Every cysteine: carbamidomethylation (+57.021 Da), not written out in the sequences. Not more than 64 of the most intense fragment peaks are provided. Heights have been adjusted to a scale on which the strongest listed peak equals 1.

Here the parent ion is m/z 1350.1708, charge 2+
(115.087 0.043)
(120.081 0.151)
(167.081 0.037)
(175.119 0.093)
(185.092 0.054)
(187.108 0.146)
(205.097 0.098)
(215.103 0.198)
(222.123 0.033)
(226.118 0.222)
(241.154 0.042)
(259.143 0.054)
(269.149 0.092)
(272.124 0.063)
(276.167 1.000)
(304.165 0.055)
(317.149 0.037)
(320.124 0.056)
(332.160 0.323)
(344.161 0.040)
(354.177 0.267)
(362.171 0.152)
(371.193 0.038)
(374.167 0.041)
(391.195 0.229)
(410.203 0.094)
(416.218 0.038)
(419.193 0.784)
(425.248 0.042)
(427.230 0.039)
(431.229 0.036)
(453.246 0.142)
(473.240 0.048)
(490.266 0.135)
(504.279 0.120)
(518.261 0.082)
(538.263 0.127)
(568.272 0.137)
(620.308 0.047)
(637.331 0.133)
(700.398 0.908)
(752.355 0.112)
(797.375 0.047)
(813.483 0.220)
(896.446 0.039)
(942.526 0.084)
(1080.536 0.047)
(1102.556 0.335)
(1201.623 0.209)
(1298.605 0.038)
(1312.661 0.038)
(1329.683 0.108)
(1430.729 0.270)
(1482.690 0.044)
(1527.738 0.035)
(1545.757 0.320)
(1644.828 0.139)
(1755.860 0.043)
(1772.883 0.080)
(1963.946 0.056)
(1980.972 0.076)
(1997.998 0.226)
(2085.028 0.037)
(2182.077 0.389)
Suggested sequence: DVFGVPSPQQVDTQVCELPVLDTR
ID confidence: confident
PTMs: only the fixed ones; Elemental formula: C117H187N31O40S; Precursor mass error: -0.1 ppm; Intensity explained: 86%; Backbone bonds with an ion: 20 of 23; Precursor neutral mass: 2698.327 Da; Order taken from the database: D1-V2, P8-Q9, P19-V20
Identified fragments:
(115.087 0.043) [?]
(120.081 0.151) [imm. F]
(167.081 0.037) [internal PS-H2O]
(175.119 0.093) [y1]
(185.092 0.054) [internal PS]
(187.108 0.146) [a2]
(205.097 0.098) [internal FG]
(215.103 0.198) [b2]
(222.123 0.033) [?]
(226.118 0.222) [internal PQ]
(241.154 0.042) [?]
(259.143 0.054) [y2-NH3]
(269.149 0.092) [?]
(272.124 0.063) [?]
(276.167 1.000) [y2]
(304.165 0.055) [internal VFG]
(317.149 0.037) [?]
(320.124 0.056) [?]
(332.160 0.323) [?]
(344.161 0.040) [b3-H2O]
(354.177 0.267) [internal PQQ]
(362.171 0.152) [b3]
(371.193 0.038) [?]
(374.167 0.041) [y3-NH3]
(391.195 0.229) [y3]
(410.203 0.094) [internal PSPQ]
(416.218 0.038) [?]
(419.193 0.784) [b4]
(425.248 0.042) [?]
(427.230 0.039) [?]
(431.229 0.036) [?]
(453.246 0.142) [internal PQQV]
(473.240 0.048) [?]
(490.266 0.135) [a5]
(504.279 0.120) [y4]
(518.261 0.082) [b5]
(538.263 0.127) [internal PSPQQ]
(568.272 0.137) [internal PQQVD]
(620.308 0.047) [?]
(637.331 0.133) [internal PSPQQV]
(700.398 0.908) [y6]
(752.355 0.112) [?]
(797.375 0.047) [?]
(813.483 0.220) [y7]
(896.446 0.039) [?]
(942.526 0.084) [y8]
(1080.536 0.047) [?]
(1102.556 0.335) [y9]
(1201.623 0.209) [y10]
(1298.605 0.038) [?]
(1312.661 0.038) [y11-NH3]
(1329.683 0.108) [y11]
(1430.729 0.270) [y12]
(1482.690 0.044) [?]
(1527.738 0.035) [y13-H2O]
(1545.757 0.320) [y13]
(1644.828 0.139) [y14]
(1755.860 0.043) [y15-NH3]
(1772.883 0.080) [y15]
(1963.946 0.056) [?]
(1980.972 0.076) [y17-NH3]
(1997.998 0.226) [y17]
(2085.028 0.037) [y18]
(2182.077 0.389) [y19]

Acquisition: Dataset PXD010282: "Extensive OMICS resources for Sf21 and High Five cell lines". Species listed for the study: Spodoptera frugiperda and Trichoplusia ni. The protein sample was treated with trypsin for digestion. Fragments with a clear isotope pattern were recalculated as singly charged ions.